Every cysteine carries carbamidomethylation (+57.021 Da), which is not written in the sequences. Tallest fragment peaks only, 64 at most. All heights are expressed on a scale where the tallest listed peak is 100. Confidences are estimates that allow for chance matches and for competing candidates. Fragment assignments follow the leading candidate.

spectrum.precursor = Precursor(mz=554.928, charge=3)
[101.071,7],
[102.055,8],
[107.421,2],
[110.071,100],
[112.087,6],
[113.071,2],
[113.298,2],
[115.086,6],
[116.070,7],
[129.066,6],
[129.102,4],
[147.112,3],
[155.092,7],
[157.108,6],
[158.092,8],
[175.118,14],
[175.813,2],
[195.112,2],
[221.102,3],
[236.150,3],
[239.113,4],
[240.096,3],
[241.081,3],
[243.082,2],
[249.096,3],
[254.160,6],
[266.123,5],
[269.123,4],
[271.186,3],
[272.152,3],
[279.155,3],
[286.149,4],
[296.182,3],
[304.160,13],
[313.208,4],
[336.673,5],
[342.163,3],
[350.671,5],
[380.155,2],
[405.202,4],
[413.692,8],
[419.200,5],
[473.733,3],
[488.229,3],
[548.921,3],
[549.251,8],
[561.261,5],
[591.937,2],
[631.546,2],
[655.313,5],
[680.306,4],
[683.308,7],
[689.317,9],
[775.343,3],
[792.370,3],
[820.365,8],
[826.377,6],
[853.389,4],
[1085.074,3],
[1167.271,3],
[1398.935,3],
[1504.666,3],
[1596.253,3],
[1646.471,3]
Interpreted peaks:
ion	m/z
y1 +R	175.118
y2 +E	304.160
y4 +QE	561.261
y5 +Q	689.317
y6 +H	826.377
y6(2+)	413.692
b2 +RR	313.208
b2(2+)	157.108
b4(2+) +EE	286.149
b5(2+) +E	350.671
b6(2+) +H	419.200
b10(2+)	680.306
y1-17	158.092
b2-17	296.182
b5-17	683.308
b6-17	820.365
precursor-18(3+)	548.921
precursor-17(3+)	549.251
int(HQ)	266.123
Q immonium	101.071
E immonium	102.055
H immonium	110.071
R-17 immonium	112.087
Call: RREEEHHQQEER - confident
Modified residues: none
Formula: C65H103N27O25
Backbone bonds with an ion: 8 of 11
Precursor neutral mass: 1661.762 Da
Order not fixed by the main ion series: Q9-E10

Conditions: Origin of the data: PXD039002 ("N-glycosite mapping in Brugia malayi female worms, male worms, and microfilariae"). The sample comes from Brugia malayi. Experimental condition: material: whole worms; time: adult male; treatment: PNGase F deglycosylation in 18O water; extract: total tryptic peptides (no enrichment). The sample was digested using trypsin. Spectrometer: Q Exactive.